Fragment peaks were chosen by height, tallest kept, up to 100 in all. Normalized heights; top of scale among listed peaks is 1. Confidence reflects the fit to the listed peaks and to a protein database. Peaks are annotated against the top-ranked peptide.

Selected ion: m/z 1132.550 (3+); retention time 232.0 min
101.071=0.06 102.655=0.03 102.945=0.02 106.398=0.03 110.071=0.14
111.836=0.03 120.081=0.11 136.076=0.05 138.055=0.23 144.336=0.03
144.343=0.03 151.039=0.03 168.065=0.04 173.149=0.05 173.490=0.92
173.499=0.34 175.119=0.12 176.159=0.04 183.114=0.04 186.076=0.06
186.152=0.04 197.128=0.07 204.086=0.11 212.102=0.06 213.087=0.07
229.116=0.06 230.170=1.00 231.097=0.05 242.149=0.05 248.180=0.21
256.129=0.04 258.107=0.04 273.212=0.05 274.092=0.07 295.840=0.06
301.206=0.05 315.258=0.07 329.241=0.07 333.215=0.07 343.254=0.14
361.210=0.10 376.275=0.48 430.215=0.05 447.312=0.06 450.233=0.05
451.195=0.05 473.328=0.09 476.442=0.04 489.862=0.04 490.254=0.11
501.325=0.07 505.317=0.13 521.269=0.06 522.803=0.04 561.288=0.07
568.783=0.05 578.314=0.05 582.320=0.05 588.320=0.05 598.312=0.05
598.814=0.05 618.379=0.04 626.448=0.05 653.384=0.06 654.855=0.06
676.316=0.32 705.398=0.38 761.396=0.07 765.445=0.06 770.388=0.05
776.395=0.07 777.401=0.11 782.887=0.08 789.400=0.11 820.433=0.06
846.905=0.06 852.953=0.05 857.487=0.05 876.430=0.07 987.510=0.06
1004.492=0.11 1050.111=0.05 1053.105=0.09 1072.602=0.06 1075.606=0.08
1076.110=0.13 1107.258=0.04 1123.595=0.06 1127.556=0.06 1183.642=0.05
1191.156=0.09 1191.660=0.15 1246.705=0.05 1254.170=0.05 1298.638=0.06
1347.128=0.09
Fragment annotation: 101.071 is immonium Q, 230.170 is intact tag, 333.215 is a1, 361.210 is b1, 376.275 is y1, 490.254 is b2, 505.317 is y2, 561.288 is b3, 568.783 is y7++, 676.316 is b4, 705.398 is y4, 789.400 is b5, 846.905 is y12++, 876.430 is b6, 1004.492 is b7
First choice: (+229.16)-MEADLSQLQTEVEEAVQEC(+57.02)RN(+0.98)AEEK(+229.16) [firm, 98%]
Modified residues: a TMT 6/10/11-plex tag on the N-terminus, carbamidomethylation on C19, deamidation on N21 and a TMT 6/10/11-plex tag on K25 | Formula: C134[13C]8H233N35[15N]2O54S2 | Calculated mass: 3394.6274 Da | Bond coverage: 12 of 24 | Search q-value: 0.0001 | Observed mass: 3394.628 Da | Order not fixed by the main ion series: L8-E13, E14-E18, C19-N21, A22-E23

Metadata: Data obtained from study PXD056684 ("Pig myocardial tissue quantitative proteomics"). The sample comes from Sus scrofa domesticus. Recorded for this sample: strain: Large White; material: myocardial tissue. Digestion enzyme: trypsin. Note that the data were acquired on Orbitrap Fusion with HCD fragmentation.